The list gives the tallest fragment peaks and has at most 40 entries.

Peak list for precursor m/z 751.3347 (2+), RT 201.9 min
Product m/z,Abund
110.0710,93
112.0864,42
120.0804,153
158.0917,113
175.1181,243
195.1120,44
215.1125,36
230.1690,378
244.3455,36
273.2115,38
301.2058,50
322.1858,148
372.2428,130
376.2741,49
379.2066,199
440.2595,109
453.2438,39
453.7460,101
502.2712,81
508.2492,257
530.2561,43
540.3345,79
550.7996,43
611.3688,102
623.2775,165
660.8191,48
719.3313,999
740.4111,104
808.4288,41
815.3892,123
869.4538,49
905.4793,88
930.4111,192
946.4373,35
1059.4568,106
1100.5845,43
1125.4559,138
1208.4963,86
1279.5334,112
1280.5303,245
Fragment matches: y1 +R (175.1181), y3 +FG (379.2066), y4 +E (508.2492), y5 +D (623.2775), y10 (1125.4559), y1-NH3 (158.0917), y2-NH3 (215.1125), b3-CH4SO (530.2561), b6-CH4SO (815.3892), b7-CH4SO (930.4111), b8-CH4SO (1059.4568), p-CH4SO++ (719.3313), Imm-R-NH3 (112.0864), Imm-F (120.0804), intact tag (230.1690)
Hits: {"[+229.1629]-M[+15.9949]GC[+57.0215]IGDDEFGR": 0.99}
Monoisotopic mass: 1500.6540 Da
Precursor mass error: +0.6 ppm
Explained intensity: 62%
Backbone bonds with an ion: 5 of 10
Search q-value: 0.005
From protein: Adenosine kinase (CHLRE_03g204601v5, A0A2K3DZ72)
Residues: 1-11
Observed mass: 1500.655 Da

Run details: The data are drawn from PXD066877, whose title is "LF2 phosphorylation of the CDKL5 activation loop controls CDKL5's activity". The sample material stems from Chlamydomonas reinhardtii. The study asks how the kinase CDKL5 (LF5) is activated by LF2 and how its loss changes cilia in Chlamydomonas. Purified flagella from wild type and lf5 mutant cells, along with CDKL5 mutant and rescued strains, were compared by TMT-labelled proteomics and phosphoproteomics. Each run holds a TMT mix of several strains. Conditions of this sample: method: TMT 6-plex, Q Exactive Plus. Peptides were generated by digestion with trypsin. Acquired with HCD fragmentation.